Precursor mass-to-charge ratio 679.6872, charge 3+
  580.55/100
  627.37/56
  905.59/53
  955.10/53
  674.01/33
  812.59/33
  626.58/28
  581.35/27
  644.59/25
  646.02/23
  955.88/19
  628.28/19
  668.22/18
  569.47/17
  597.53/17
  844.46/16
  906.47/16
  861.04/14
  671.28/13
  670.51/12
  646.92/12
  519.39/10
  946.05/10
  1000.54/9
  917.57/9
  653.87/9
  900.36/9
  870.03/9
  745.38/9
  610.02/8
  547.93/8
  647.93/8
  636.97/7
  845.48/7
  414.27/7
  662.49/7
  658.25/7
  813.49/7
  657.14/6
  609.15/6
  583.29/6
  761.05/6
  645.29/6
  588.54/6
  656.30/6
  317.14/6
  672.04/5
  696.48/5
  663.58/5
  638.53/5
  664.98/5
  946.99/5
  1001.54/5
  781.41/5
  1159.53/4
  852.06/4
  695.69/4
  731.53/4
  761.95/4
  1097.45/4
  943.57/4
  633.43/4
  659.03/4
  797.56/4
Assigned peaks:
317.14  y3 +LGK
745.38  y7
844.46  y8 +V
943.57  y9 +V
1000.54  y10 +G
569.47  y11^2+ +H
812.59  y15^2+
870.03  y16^2+ +D
580.55  y16^3+
905.59  y17^2+ +A
955.10  y18^2+ +V
414.27  b4
900.36  b8
519.39  b9^2+ +H
547.93  b10^2+ +G
597.53  b11^2+ +V
696.48  b13^2+ +VV
761.05  b14^2+ +E
917.57  b17^2+ +AEL
861.04  b16^2+ or y16-H2O^2+
946.05  b18^2+ or y18-H2O^2+
674.01  precursor-H2O^3+
845.48  y8 13C
1001.54  y10 13C
Peptide call: KVADYAHDHGVVVEAELGK
Assignment confidence: high, 99%
PTMs: none | Calculated monoisotopic mass: 2036.0327 Da | Precursor error: +3.5 ppm | Backbone bonds with an ion: 13 of 18 | Neutral mass: 2036.040 Da

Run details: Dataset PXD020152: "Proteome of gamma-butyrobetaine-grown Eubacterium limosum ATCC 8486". Sample organism: Eubacterium limosum. Proteome of Eubacterium limosum grown on gamma-butyrobetaine to identify enzymes for its demethylation. Four biological replicate cultures were analyzed; comparison to lactate-grown cells comes from earlier datasets. The sample: strain: ATCC 8486; genome: CP019962.1; material: cells; treatment: gamma-butyrobetaine as growth substrate; dose: 50 mM; medium: defined anaerobic low salt medium. Protein digestion was performed with trypsin. The instrument used was Orbitrap Fusion. Expect fragment mass errors of up to 0.5 m/z.